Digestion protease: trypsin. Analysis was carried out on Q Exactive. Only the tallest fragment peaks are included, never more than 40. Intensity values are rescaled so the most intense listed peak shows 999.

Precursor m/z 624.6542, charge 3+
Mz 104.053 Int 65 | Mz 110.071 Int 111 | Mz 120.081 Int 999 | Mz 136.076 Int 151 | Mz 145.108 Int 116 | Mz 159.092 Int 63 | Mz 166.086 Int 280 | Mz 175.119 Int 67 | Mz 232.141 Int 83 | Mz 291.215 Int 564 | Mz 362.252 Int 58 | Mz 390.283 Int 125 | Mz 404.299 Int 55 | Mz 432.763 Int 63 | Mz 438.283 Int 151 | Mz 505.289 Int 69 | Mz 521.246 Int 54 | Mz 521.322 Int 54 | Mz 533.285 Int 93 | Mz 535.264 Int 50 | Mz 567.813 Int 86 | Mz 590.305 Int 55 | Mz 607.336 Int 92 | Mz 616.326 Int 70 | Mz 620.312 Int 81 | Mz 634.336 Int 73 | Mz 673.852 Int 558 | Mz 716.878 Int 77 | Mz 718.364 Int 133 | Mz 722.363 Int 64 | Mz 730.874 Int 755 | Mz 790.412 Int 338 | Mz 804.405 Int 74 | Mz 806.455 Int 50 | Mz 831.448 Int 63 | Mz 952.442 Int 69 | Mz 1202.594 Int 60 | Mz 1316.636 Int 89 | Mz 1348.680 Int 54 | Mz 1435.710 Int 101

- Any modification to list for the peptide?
  Yes. To be listed: an iTRAQ 4-plex tag on the N-terminus.

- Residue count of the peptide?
  The peptide is 15 residues long.

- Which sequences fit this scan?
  {"(itraq4)-SGPFGQIFRPDNFVF": 0.99}

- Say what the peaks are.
  120.081 (immonium F) | 145.108 (whole tag) | 166.086 (y1) | 232.141 (b1) | 505.289 (a4) | 533.285 (b4) | 567.813 (b9 2+) | 590.305 (b5) | 607.336 (b10-H2O 2+) | 673.852 (b11 2+) | 718.364 (b6) | 722.363 (b12-NH3 2+) | 730.874 (b12 2+) | 804.405 (b13 2+) | 831.448 (b7)

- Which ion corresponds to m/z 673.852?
  The annotation at m/z 673.852 is b11 2+, which stands for the first 11 residues (SGPFGQIFRPD), charge 2+.

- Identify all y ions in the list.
  y1.

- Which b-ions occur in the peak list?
  b1, b4, b5, b6, b7, b9, b11, b12 and b13.